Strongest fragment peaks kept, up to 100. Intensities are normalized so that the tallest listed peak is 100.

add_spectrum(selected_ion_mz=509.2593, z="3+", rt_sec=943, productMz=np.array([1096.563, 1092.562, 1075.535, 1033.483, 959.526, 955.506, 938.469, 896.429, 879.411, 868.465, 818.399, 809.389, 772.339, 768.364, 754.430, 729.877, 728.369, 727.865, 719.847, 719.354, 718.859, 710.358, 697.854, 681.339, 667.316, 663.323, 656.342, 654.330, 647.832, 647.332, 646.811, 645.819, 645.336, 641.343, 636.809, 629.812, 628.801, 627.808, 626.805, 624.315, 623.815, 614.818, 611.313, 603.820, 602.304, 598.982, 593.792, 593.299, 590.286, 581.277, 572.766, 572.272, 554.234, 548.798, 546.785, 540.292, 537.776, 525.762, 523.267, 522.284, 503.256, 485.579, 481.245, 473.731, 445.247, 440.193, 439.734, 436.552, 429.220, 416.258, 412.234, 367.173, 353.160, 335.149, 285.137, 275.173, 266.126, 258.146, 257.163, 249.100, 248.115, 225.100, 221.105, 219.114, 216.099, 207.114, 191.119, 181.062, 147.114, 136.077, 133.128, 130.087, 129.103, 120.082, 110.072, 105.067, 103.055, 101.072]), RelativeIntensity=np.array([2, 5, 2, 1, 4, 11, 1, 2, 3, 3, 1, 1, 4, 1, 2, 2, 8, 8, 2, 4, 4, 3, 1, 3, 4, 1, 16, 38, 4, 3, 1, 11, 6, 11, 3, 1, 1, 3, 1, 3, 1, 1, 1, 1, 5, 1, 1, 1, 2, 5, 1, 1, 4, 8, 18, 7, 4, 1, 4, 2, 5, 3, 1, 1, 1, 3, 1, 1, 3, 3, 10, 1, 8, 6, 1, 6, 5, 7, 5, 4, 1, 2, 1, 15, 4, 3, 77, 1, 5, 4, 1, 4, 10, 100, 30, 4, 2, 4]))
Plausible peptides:
1. AFSQHSNLTQHQK (99%)
Calculated monoisotopic mass: 1524.7433 Da | Organism: Homo sapiens | Observed mass: 1524.756 Da | Order not shown by the fragments: S3-Q4
Marked peaks:
- 120.082: immonium F
- 191.119: a2
- 654.330: y11++
- 110.072: immonium H
- 546.785: y9++
- 219.114: b2
- 641.343: y5
- 645.819: y11-NH3++
- 955.506: y8
- 129.103: y1-H2O
- 412.234: y3
- 353.160: internal SQH
- 728.369: y12++ 13C
- 727.865: y12++
- 258.146: y2-NH3
- 540.292: y4
- 275.173: y2
- 335.149: internal SQH-H2O
- 266.126: internal QH
- 503.256: parent-H2O+++
- 257.163: y2-H2O
- 602.304: y10-NH3++
- 1092.562: y9
- 147.114: y1
- 537.776: y9-H2O++
- 216.099: internal SQ
- 101.072: immonium Q
- 719.354: y12-NH3++
- 130.087: y1-NH3
- 772.339: b7
- 523.267: y4-NH3
- 718.859: y12-H2O++
- 554.234: b5-NH3
- 868.465: y7
- 485.579: y12+++
- 624.315: y5-NH3
- 440.193: internal SQHS
- 522.284: y4-H2O
- 754.430: y6
- 225.100: internal HS
- 1075.535: y9-NH3
- 367.173: internal TQH
- 938.469: y8-NH3

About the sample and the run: Sample species: Homo sapiens. Sample conditions: extract: whole proteome; method: triplex SILAC (light/medium/heavy), basic reversed-phase fractionation, Q Exactive; silac mix: light DMSO, medium lenalidomide 1 uM, heavy lenalidomide 10 uM; fraction: 22. Protein cleavage by trypsin. Fragmentation method: HCD.